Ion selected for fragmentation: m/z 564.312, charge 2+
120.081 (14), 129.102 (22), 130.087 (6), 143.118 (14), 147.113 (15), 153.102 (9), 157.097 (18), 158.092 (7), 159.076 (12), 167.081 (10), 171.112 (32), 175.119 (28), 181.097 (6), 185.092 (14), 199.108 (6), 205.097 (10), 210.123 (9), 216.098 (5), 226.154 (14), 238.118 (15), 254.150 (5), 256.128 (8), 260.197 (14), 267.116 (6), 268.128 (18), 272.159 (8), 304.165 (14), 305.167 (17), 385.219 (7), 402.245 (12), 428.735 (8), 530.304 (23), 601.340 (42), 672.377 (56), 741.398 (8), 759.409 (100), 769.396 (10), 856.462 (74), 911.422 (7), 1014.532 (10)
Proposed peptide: LGTPSAAQNLR (confidence 99%)
Mods: none
Calculated mass: 1126.6095 Da
Share of listed intensity explained: 75%
Backbone bonds with an ion: 9 of 10
Protein match: Major MR/P fimbria protein (mrpA, Q03011)
Taxon: Proteus mirabilis
Fragment matches: y1 +R at 175.119, y3 +NL at 402.245, y4 +Q at 530.304, y5 +A at 601.340, y6 +A at 672.377, y7 +S at 759.409, y8 +P at 856.462, y8++ at 428.735, y10 +GT at 1014.532, b2 +LG at 171.112, b3 +T at 272.159, y1-NH3 at 158.092, y3-NH3 at 385.219, y7-H2O at 741.398, b2-H2O at 153.102, b3-H2O at 254.150, a2 at 143.118, internal PS-CO at 157.097, internal GT at 159.076, internal PS-H2O at 167.081, internal TP-H2O at 181.097, internal PS at 185.092, internal TP at 199.108, internal GTP-H2O at 238.118, internal GTP at 256.128

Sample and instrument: Species in the dataset: Candida albicans and Proteus mirabilis HI4320. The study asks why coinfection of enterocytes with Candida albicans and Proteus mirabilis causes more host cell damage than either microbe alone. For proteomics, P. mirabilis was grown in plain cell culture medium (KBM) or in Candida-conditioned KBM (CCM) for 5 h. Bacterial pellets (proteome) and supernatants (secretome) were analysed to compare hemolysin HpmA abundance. The sample: strain: HI4320; medium: KBM cell culture medium; treatment: none (unconditioned medium); time: 5 h. The proteins had been digested by trypsin. Data acquired on Q Exactive HF.